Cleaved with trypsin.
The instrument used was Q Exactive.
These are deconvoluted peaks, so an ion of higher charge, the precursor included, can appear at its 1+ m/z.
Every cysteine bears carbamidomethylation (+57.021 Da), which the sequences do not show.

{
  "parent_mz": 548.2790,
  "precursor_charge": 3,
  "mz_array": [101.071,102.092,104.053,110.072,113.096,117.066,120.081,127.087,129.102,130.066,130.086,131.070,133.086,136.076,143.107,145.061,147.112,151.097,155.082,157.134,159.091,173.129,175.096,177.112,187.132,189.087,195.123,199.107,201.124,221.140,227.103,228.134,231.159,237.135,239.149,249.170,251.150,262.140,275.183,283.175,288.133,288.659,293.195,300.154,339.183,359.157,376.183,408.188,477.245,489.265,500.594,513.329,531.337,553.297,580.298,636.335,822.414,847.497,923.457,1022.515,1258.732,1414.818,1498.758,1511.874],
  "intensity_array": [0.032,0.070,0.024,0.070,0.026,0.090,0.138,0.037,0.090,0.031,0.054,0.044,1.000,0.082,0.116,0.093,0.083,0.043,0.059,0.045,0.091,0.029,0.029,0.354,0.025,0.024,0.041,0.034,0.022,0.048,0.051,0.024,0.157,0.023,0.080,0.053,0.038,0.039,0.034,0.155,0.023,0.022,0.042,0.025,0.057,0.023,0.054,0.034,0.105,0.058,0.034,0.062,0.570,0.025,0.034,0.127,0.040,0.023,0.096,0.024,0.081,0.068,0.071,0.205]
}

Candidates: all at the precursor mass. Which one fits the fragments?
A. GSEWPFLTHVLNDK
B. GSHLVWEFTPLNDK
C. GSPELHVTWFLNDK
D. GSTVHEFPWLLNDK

C; GSPELHVTWFLNDK.

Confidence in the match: firm, 99%
Explained peaks: 120.081 -> imm(F), 636.335 -> y5, 477.245 -> internal PELH, 923.457 -> y7, 145.061 -> b2, 159.091 -> imm(W), 117.066 -> a2, 129.102 -> y1-H2O, 147.112 -> y1, 1498.758 -> y12, 110.072 -> imm(H), 489.265 -> y4, 376.183 -> y3, 130.086 -> y1-NH3, 822.414 -> y6, 262.140 -> y2, 580.298 -> y9²⁺, 359.157 -> y3-NH3